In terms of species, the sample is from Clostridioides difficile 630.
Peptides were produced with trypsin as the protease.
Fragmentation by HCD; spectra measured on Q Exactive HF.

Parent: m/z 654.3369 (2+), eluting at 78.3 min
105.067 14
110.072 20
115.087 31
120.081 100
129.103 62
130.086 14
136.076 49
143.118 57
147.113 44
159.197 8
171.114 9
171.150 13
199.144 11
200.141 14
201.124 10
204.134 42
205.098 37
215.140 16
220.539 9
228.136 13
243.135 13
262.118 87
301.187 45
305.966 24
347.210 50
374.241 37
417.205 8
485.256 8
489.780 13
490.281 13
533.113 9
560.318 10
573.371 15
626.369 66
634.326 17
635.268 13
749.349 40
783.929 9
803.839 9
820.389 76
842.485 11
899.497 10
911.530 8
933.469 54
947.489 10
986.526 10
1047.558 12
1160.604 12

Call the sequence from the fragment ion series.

The precursor's neutral mass is 1306.659 Da, given m/z 654.3369 and charge 2+.

The y series goes from the C-terminus, and its starting value is water plus a proton (19.018):
y1 147.113: +128.095 = K
y2 204.134: +57.021 = G
y4 374.241: +170.107 = a gap (could be A + V, or G + L/I, in either order)
y6 634.326: +260.085 = a gap (could be E + M, in either order)
y7 749.349: +115.023 = D
y8 820.389: +71.040 = A
y9 933.469: +113.080 = L/I
y? 1160.604: +227.135 = a gap (could be A + R, or L/I + N, or Q + V, in either order)
Gap from the last y ion to MH+: 147.06 = F

b series, N-terminal end first, starting from the mass of a proton (1.007):
b2 205.098: +204.091 = a gap (could be F + G, in either order)
b3 262.118: +57.020 = G

Joining the ladders at b 205.098 and y 1160.604: 57.03 = G
Joining the ladders at b 262.118 and y 933.469: 113.09 = L/I

Combined: FGGLLAD(260.085 Da)(170.107 Da)GK. These steps give only the mass of each gap. L stands for leucine or isoleucine, which have the same mass.

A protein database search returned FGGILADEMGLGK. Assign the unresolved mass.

EM accounts for the 260.085 gap (calc. 260.083).
GL accounts for the 170.107 gap (calc. 170.106).
The peptide's calculated mass is 1306.659 Da.

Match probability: 0.99
Identified fragments: immonium F = 120.081, b3 = 262.118, y8 = 820.389, y1-H2O = 129.103, int GI-CO = 143.118, y9 = 933.469, y1 = 147.113, y2 = 204.134, y7 = 749.349, y4 = 374.241, b2 = 205.098, y6 = 634.326, y1-NH3 = 130.086, int GGI = 228.136, y12 = 1160.604, int GI = 171.114